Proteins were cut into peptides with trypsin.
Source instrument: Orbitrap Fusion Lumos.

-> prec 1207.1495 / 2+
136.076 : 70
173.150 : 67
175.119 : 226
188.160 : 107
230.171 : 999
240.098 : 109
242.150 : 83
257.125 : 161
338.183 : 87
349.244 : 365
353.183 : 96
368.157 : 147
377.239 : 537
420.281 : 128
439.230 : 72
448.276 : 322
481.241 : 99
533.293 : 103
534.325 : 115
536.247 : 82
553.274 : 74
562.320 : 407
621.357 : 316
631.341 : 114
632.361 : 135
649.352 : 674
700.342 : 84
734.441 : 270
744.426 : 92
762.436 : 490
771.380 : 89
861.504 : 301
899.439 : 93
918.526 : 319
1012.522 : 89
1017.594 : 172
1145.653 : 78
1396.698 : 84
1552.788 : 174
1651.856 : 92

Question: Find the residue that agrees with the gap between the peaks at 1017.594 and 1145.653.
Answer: The separation is 128.059, consistent with glutamine (Q) at residue mass 128.059.

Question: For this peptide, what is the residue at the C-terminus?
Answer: Arginine, i.e. R.

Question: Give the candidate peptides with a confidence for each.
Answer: [TMT6plex]-FANSLVGVQQQLQAFNTYR
Estimated probability: 99%
Runners-up: none found

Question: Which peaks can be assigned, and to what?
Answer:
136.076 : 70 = imm. Y
173.150 : 67 = unknown
175.119 : 226 = y1
188.160 : 107 = unknown
230.171 : 999 = tag ion
240.098 : 109 = unknown
242.150 : 83 = internal-QL
257.125 : 161 = internal-QQ
338.183 : 87 = y2
349.244 : 365 = a1
353.183 : 96 = unknown
368.157 : 147 = unknown
377.239 : 537 = b1
420.281 : 128 = a2
439.230 : 72 = y3
448.276 : 322 = b2
481.241 : 99 = unknown
533.293 : 103 = unknown
534.325 : 115 = a3
536.247 : 82 = y4-NH3
553.274 : 74 = y4
562.320 : 407 = b3
621.357 : 316 = a4
631.341 : 114 = b4-H2O
632.361 : 135 = unknown
649.352 : 674 = b4
700.342 : 84 = y5
734.441 : 270 = a5
744.426 : 92 = b5-H2O
762.436 : 490 = b5
771.380 : 89 = y6
861.504 : 301 = b6
899.439 : 93 = y7
918.526 : 319 = b7
1012.522 : 89 = y8
1017.594 : 172 = b8
1145.653 : 78 = b9
1396.698 : 84 = y11
1552.788 : 174 = y13
1651.856 : 92 = y14

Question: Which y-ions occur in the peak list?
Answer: y1, y2, y3, y4, y5, y6, y7, y8, y11, y13 and y14.

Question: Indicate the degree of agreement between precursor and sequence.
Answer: Calculation gives m/z 1207.1449, hence an error of +3.8 ppm.

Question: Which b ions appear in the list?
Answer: b1, b2, b3, b4, b5, b6, b7, b8 and b9.

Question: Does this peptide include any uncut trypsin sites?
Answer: Missed sites: 0.